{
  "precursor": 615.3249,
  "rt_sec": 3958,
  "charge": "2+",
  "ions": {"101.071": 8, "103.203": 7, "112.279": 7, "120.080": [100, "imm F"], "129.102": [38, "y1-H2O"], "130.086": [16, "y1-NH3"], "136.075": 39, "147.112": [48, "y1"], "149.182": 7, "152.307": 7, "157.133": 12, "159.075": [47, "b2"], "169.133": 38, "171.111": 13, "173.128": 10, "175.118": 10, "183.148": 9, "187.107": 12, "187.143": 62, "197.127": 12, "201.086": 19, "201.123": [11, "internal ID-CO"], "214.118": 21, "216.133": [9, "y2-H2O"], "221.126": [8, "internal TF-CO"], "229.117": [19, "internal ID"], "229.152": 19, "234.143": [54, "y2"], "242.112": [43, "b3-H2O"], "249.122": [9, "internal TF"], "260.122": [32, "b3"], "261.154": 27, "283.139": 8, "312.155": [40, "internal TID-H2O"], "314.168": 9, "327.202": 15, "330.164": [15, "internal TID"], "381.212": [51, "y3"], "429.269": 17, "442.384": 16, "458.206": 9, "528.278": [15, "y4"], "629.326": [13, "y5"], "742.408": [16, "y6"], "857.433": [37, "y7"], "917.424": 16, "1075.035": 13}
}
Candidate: TGTIDLTFFSK
Confidence: 0.99
PTMs: none
Formula: C57H88N12O18
Calculated mass: 1228.6340 Da
Bonds covered: 9 of 10
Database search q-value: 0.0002
Protein match: DNA polymerase III subunit alpha (HMPREF9195_01321, A0AA87NQH3)
Position in protein: 1011-1021
Order not shown by the fragments: T1-G2

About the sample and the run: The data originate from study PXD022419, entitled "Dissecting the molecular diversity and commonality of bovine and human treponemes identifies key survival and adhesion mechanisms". Sample details: material: cell pellet. Enzymatic digestion was performed using trypsin. The measurements were made on Q Exactive.